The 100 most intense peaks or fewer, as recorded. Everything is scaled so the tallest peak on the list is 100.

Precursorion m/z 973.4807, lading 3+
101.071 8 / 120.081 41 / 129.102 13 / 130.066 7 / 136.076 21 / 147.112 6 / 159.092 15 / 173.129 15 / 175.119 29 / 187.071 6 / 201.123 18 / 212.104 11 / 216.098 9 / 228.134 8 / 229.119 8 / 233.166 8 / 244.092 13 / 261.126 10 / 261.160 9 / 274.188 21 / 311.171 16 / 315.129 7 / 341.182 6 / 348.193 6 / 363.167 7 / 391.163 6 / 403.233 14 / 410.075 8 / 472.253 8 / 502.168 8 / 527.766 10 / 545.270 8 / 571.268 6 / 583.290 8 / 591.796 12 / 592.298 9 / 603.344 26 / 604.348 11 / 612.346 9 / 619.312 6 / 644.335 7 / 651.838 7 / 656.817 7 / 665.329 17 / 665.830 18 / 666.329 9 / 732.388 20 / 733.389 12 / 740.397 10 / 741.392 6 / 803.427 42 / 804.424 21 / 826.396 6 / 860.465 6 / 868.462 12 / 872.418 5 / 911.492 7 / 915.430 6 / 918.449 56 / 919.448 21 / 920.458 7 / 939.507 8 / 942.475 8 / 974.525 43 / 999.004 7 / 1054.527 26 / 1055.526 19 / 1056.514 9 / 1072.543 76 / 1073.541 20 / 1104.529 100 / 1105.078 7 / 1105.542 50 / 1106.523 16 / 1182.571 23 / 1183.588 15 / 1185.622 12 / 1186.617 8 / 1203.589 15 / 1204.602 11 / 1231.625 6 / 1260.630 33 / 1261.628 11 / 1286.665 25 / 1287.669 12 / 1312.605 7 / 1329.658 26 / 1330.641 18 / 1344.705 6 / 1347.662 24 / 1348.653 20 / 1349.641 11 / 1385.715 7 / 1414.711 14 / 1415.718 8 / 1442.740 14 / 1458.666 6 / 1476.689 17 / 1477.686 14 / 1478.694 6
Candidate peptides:
- IRDLNQQADQFIESGVWDAESIEVR (very high, 99%)
Chemical formula: C126H196N36O44; Precursor error: -0.1 ppm; Explained intensity: 62%; Bonds covered: 19 of 24; Observed mass: 2917.420 Da
Marked peaks: {"101.071": "Imm-Q", "120.081": "Imm-F", "159.092": "Imm-W", "173.129": "internal SI-CO", "175.119": "y1", "187.071": "internal AD", "201.123": "internal SI", "216.098": "internal DQ-CO", "228.134": "internal LN", "229.119": "internal DL", "233.166": "internal FI-CO", "244.092": "internal DQ", "261.160": "internal FI", "274.188": "y2", "315.129": "internal QAD", "391.163": "internal DQF", "403.233": "y3", "527.766": "b9^2+", "583.290": "b10-NH3^2+", "591.796": "b10^2+", "592.298": "b10^2+ isotope", "603.344": "y5", "604.348": "y5 isotope", "612.346": "b5", "656.817": "b11-NH3^2+", "665.329": "b11^2+", "665.830": "b11^2+ isotope", "666.329": "b11^2+ 2nd isotope", "732.388": "y6", "733.389": "y6 isotope", "740.397": "b6", "803.427": "y7", "804.424": "y7 isotope", "868.462": "b7", "918.449": "y8", "919.448": "y8 isotope", "920.458": "y8 2nd isotope", "939.507": "b8", "1054.527": "b9", "1055.526": "b9 isotope", "1104.529": "y9", "1182.571": "b10", "1203.589": "y10", "1204.602": "y10 isotope", "1260.630": "y11", "1261.628": "y11 isotope", "1312.605": "b11-NH3", "1329.658": "b11", "1330.641": "y12-NH3", "1347.662": "y12", "1442.740": "b12", "1458.666": "y13-H2O", "1476.689": "y13", "1477.686": "y13 isotope", "1478.694": "y13 2nd isotope"}

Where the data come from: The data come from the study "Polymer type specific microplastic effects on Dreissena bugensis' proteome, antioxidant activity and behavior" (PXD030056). Organism: Dreissena rostriformis bugensis. Experimental condition: material: digestive gland. The digesting enzyme was trypsin. Run on Q Exactive HF-X.